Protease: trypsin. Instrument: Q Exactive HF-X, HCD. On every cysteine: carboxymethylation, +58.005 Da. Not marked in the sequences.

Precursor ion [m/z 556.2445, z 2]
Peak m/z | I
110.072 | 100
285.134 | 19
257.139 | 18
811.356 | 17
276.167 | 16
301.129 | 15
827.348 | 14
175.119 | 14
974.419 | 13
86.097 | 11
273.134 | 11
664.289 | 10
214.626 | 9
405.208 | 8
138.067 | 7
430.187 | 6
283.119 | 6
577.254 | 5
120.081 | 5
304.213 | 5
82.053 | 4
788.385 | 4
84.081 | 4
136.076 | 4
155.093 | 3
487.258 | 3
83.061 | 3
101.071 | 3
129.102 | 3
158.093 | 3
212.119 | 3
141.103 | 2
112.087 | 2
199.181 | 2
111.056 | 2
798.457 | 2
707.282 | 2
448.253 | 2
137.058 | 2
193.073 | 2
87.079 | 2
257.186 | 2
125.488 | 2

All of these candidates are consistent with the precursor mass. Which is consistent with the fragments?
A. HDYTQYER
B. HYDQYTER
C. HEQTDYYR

HYDQYTER, listed as B.

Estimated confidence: very strong, 98%
Identified fragments:
  101.07 imm Q
  110.07 imm H
  112.09 imm R-NH3
  136.08 imm Y
  158.09 y1-NH3
  175.12 y1
  273.13 a2
  283.12 b2-H2O
  301.13 b2
  405.21 y3
  707.28 b5
  811.36 y6
  974.42 y7